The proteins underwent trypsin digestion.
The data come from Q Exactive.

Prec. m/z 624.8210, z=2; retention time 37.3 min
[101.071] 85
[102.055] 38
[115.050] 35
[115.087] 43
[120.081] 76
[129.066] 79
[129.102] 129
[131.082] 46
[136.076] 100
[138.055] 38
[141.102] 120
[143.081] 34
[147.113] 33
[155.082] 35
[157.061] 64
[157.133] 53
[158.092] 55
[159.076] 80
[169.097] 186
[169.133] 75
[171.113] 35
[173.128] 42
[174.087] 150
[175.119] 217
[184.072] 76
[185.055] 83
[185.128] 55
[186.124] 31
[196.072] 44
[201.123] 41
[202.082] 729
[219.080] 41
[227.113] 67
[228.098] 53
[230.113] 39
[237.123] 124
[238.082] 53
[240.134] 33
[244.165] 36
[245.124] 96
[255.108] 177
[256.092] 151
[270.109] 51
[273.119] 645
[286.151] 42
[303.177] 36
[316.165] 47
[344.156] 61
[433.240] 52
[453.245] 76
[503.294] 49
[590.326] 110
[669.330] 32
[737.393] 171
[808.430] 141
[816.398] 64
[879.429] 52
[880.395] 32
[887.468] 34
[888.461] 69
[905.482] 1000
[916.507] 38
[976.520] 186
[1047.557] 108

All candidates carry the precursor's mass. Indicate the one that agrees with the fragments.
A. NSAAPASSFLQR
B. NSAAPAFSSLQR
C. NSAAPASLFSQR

Option B, NSAAPAFSSLQR.

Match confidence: almost certain
Matched peaks: 101.07 immonium Q; 115.09 internal AA-CO; 120.08 immonium F; 131.08 internal SA-CO; 141.10 internal AP-CO; 143.08 internal AA; 158.09 y1-NH3+; 159.08 internal SA; 169.10 internal AP; 173.13 internal SL-CO; 174.09 a2+; 175.12 y1+; 184.07 b2-H2O+; 185.06 b2-NH3+; 201.12 internal SL; 202.08 b2+; 230.11 internal SAA; 240.13 internal AAP; 245.12 a3+; 255.11 b3-H2O+; 256.09 b3-NH3+; 273.12 b3+; 286.15 y2-NH3+; 303.18 y2+; 316.17 internal PAF; 344.16 b4+; 453.25 y8++; 503.29 y4+; 590.33 y5+; 737.39 y6+; 808.43 y7+; 887.47 y8-H2O+; 888.46 y8-NH3+; 905.48 y8+; 976.52 y9+; 1047.56 y10+